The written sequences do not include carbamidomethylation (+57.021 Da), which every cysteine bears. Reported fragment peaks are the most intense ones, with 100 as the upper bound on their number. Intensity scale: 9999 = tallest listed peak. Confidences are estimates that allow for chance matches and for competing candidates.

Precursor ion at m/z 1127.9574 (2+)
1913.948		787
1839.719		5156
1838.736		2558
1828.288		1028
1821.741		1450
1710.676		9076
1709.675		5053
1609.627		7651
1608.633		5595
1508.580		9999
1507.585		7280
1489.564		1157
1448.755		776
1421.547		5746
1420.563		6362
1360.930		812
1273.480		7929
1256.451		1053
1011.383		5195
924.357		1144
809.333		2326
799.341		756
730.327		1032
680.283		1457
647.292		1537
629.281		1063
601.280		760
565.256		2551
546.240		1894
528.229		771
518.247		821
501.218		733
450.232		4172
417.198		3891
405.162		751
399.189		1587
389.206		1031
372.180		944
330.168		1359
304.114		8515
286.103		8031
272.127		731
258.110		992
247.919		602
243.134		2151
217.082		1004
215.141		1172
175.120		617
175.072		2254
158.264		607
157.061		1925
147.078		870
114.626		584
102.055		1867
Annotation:
ion	m/z
y1	175.120
y4	450.232
y5	565.256
y6	680.283
y7	809.333
y8	924.357
y9	1011.383
y11	1273.480
y12	1420.563
y13	1507.585
y14	1608.633
y15	1709.675
y16	1838.736
b2	175.072
b3	304.114
b4	417.198
b5	546.240
b6	647.292
y11-NH3	1256.451
y13-H2O	1489.564
b2-H2O	157.061
b3-H2O	286.103
b4-H2O	399.189
b5-H2O	528.229
b6-H2O	629.281
b7-H2O	730.327
a2	147.078
a4	389.206
a5	518.247
internal EL-CO	215.141
internal SE	217.082
internal EL	243.134
internal SEL	330.168
internal ELE	372.180
imm(E)	102.055
y13 M+1	1508.580
y14 M+1	1609.627
y15 M+1	1710.676
Best candidate: SSELETTSFFDSDEDDSTSR
Reliability: almost certain, 99%
Monoisotopic mass: 2253.9033 Da
Precursor error: -1.4 ppm
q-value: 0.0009
From protein: Segment polarity protein dishevelled homolog DVL-3 (DVL3, Q92997)
Location: 181-200
Neutral mass: 2253.900 Da
Residues the ladder does not order: F10-D11, S17-S19

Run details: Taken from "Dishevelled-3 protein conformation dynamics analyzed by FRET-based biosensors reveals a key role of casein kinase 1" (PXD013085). Derived from Homo sapiens. Sample details: strain: HEK293; material: immunoprecipitated FLAG-DVL3 gel band from cells; genotype: FLAG-DVL3 overexpression; extract: in-gel trypsin/chymotrypsin digest, unenriched; method: nanoLC-MS/MS DDA HCD, 65 min gradient. The peptides come from proteins digested with trypsin. The technique used to fragment the peptides was HCD.